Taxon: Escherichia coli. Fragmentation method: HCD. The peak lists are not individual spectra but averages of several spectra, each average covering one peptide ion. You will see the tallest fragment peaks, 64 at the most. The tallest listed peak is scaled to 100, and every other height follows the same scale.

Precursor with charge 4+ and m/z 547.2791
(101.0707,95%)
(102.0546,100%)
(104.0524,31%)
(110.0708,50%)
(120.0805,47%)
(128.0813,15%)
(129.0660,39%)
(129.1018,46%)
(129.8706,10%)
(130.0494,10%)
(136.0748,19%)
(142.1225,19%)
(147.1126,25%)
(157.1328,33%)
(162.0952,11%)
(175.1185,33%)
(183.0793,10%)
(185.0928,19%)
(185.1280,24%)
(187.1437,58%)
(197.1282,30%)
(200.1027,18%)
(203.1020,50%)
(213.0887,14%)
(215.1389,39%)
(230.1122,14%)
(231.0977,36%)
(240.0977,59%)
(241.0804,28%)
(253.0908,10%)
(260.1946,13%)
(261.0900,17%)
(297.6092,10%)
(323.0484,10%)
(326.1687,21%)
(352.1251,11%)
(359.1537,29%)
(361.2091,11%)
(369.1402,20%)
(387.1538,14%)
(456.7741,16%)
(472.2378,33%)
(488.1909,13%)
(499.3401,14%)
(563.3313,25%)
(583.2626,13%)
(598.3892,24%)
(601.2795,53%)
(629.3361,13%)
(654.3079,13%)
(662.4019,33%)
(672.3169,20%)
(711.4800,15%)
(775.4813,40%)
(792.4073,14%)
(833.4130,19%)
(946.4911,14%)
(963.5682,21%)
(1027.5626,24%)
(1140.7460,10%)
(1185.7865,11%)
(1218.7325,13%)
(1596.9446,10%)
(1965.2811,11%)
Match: ITEQEAQEMVDHLVM[Oxidation]KLR (99%)
Calculated mass: 2185.0871 Da | Matched intensity: 53% | Bond coverage: 11 of 17 | Source protein: Formate acetyltransferase 1 (pflB, P09373) | Location: 297-314 | Order taken from the database: I1-T2, E3-Q4, Q7-E8, M9-V10, M15-L17
Peak assignments:
| m/z | ion |
|---|---|
| 175.12 | y1 |
| 563.33 | y4 |
| 662.40 | y5 |
| 775.48 | y6 |
| 456.77 | y7++ |
| 1027.56 | y8 |
| 629.34 | y10++ |
| 215.14 | b2 |
| 472.24 | b4 |
| 601.28 | b5 |
| 672.32 | b6 |
| 499.34 | y4-CH4SO |
| 711.48 | y6-CH4SO |
| 963.57 | y8-CH4SO |
| 197.13 | b2-H2O |
| 326.17 | b3-H2O |
| 654.31 | b6-H2O |
| 187.14 | a2 |
| 359.15 | internal TEQ |
| 369.14 | internal EQE-H2O |
| 387.15 | internal EQE |
| 488.19 | internal TEQE |
| 101.07 | immonium Q |
| 102.05 | immonium E |
| 104.05 | immonium M |
| 110.07 | immonium H |